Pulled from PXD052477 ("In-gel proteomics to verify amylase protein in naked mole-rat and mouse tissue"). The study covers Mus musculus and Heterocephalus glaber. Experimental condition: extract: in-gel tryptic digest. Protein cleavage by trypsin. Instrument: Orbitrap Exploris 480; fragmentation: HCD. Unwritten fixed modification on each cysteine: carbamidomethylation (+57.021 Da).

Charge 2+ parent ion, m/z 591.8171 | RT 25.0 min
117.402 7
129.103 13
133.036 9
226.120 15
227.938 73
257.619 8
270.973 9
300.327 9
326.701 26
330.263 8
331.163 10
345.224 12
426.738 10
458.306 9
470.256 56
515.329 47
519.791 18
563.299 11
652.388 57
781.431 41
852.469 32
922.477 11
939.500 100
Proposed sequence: GSVSAEHGLGLR (near certain, 99%)
Mods: none
Backbone bonds with an ion: 9 of 11
Neutral mass: 1181.620 Da
Order not fixed by the main ion series: G10-R12
Fragment ions: 226.120 (b3-H2O), 326.701 (y6²⁺), 331.163 (b4), 345.224 (y3), 426.738 (y8²⁺), 458.306 (y4), 470.256 (y9²⁺), 515.329 (y5), 519.791 (y10²⁺), 563.299 (y11²⁺), 652.388 (y6), 781.431 (y7), 852.469 (y8), 922.477 (y9-NH3), 939.500 (y9)